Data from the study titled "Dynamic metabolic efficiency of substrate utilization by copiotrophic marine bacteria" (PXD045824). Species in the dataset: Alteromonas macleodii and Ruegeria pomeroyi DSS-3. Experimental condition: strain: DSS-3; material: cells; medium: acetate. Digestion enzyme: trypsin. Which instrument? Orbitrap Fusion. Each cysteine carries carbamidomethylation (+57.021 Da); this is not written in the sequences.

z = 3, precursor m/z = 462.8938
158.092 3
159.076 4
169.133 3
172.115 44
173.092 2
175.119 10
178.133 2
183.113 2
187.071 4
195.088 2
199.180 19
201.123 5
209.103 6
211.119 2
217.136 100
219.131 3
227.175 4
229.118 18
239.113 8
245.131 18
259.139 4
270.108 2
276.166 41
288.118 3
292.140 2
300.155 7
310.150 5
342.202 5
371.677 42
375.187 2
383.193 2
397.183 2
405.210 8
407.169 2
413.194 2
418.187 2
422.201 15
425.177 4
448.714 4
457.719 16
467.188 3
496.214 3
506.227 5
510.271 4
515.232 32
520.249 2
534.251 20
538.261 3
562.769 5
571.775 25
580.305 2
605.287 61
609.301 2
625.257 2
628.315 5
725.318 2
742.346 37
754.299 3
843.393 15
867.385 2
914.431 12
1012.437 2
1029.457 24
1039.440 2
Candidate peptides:
1. MLIDATHAEETR | 99%
Bond coverage: 11 of 11
Organism: Ruegeria pomeroyi
Order not shown by the fragments: none
Peak labels:
ion	m/z
y1	175.119
y2	276.166
y3	405.210
y4	534.251
y5	605.287
y6	742.346
y6²⁺	371.677
y7	843.393
y7²⁺	422.201
y8	914.431
y8²⁺	457.719
y9	1029.457
y9²⁺	515.232
y10²⁺	571.775
y11²⁺	628.315
b2	245.131
y1-NH3	158.092
y2-NH3	259.139
y6-NH3	725.318
y7-H2O²⁺	413.194
y8-H2O²⁺	448.714
y9-NH3	1012.437
y9-H2O²⁺	506.227
y10-H2O²⁺	562.769
a2	217.136
internal-DA-CO	159.076
internal-AT	173.092
internal-DA	187.071
internal-LI-CO	199.180
internal-ID-CO	201.123
internal-HA	209.103
internal-TH-CO	211.119
internal-LI	227.175
internal-ID	229.118
internal-TH	239.113
internal-DAT-H2O	270.108
internal-DAT	288.118
internal-ATH-H2O	292.140
internal-IDA	300.155
internal-ATH	310.150
internal-LID	342.202
internal-DATH	425.177
internal-HAEE	467.188